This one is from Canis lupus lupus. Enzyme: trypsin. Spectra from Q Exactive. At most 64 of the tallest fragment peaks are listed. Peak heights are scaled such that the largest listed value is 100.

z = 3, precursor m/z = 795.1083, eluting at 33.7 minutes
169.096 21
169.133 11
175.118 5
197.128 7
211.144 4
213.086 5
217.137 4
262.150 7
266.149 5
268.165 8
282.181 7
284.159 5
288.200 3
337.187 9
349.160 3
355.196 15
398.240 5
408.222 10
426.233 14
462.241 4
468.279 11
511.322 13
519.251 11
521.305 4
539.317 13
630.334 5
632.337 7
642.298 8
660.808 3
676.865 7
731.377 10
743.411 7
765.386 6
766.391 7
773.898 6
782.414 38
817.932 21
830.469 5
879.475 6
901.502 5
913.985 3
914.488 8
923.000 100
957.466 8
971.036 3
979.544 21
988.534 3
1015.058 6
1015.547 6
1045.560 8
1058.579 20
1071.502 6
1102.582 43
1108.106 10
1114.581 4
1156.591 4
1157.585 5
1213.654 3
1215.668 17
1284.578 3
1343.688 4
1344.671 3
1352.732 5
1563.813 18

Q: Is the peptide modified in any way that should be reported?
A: None.

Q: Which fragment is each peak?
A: y1 = 175.118, y2 = 262.150, y5 = 519.251, y6 = 632.337, y8 = 830.469, y9 = 901.502, y10 = 988.534, y11 = 1045.560, y12 = 1102.582, y13 = 1215.668, y14 = 1352.732, y14²⁺ = 676.865, y16 = 1563.813, y16²⁺ = 782.414, y17²⁺ = 817.932, y19²⁺ = 923.000, y20²⁺ = 979.544, y21²⁺ = 1015.058, y22²⁺ = 1058.579, y23²⁺ = 1108.106, b2 = 169.096, b3 = 268.165, b4 = 355.196, b5 = 426.233, b6 = 539.317, y16-NH3²⁺ = 773.898, y19-NH3²⁺ = 914.488, y20-NH3²⁺ = 971.036, b4-H2O = 337.187, b5-H2O = 408.222, b6-H2O = 521.305, a5 = 398.240, a6 = 511.322, int(PV-CO) = 169.133, int(PV) = 197.128, int(LP) = 211.144, int(PVS-H2O) = 266.149, int(ALP) = 282.181, int(PVS) = 284.159, int(PNH) = 349.160, int(PVSAL) = 468.279, int(PLAPNH) = 630.334

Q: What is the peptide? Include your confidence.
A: APVSALPLAPNHLGGSAVVLGAESR
Chance of being right: 99%

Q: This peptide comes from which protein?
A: Syntaxin-5 (STX5, A0A8C0MMT1), residues 214 to 238.

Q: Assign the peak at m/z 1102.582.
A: Ion: y12. m/z: 1102.582. Corresponds to the last 12 residues (GGSAVVLGAESR), charge 1+.